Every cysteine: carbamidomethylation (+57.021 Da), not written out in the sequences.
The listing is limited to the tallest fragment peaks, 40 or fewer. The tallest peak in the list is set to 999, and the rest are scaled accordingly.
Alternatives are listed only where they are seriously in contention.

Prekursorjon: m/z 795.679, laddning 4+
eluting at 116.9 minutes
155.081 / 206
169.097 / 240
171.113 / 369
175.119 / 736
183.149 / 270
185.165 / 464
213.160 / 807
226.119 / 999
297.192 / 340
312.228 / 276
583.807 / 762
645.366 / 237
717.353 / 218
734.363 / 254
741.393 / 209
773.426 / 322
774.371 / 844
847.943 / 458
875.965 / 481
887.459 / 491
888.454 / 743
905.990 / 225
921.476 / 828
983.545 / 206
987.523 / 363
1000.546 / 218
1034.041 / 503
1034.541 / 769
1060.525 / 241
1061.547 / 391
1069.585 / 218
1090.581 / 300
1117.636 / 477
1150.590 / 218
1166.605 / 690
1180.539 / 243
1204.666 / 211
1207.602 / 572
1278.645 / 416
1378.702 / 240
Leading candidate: ELVRPGDRVVTSGDGGVFPAGLLIGQVAEDR
Conf.: 90%
Monoisotopic mass: 3178.6735 Da
Intensity explained: 40%
Bonds covered: 9 of 30
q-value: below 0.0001
Protein: Cell shape-determining protein MreC (mreC, Q5LWC3)
Position in protein: 223-253
Order not shown by the fragments: E1-D14, G15-V17, P19-G21, Q26-D30
Assignments:
155.081 / 206 (?)
169.097 / 240 (?)
171.113 / 369 (?)
175.119 / 736 (y1)
183.149 / 270 (?)
185.165 / 464 (?)
213.160 / 807 (?)
226.119 / 999 (internal PAG)
297.192 / 340 (?)
312.228 / 276 (?)
583.807 / 762 (?)
645.366 / 237 (?)
717.353 / 218 (y6)
734.363 / 254 (?)
741.393 / 209 (b14++)
773.426 / 322 (?)
774.371 / 844 (y7)
847.943 / 458 (b17++)
875.965 / 481 (?)
887.459 / 491 (y8)
888.454 / 743 (?)
905.990 / 225 (?)
921.476 / 828 (b18++)
983.545 / 206 (?)
987.523 / 363 (?)
1000.546 / 218 (y9)
1034.041 / 503 (b21++)
1034.541 / 769 (b21++ M+1)
1060.525 / 241 (?)
1061.547 / 391 (?)
1069.585 / 218 (?)
1090.581 / 300 (b22++)
1117.636 / 477 (?)
1150.590 / 218 (?)
1166.605 / 690 (?)
1180.539 / 243 (?)
1204.666 / 211 (b11-H2O)
1207.602 / 572 (?)
1278.645 / 416 (?)
1378.702 / 240 (?)

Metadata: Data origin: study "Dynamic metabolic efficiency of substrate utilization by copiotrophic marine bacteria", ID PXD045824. The study's record names Alteromonas macleodii and Ruegeria pomeroyi DSS-3. Sample details: strain: DSS-3; material: cells; medium: glucose + acetate. The enzyme used for digestion was trypsin. Which instrument? Orbitrap Fusion.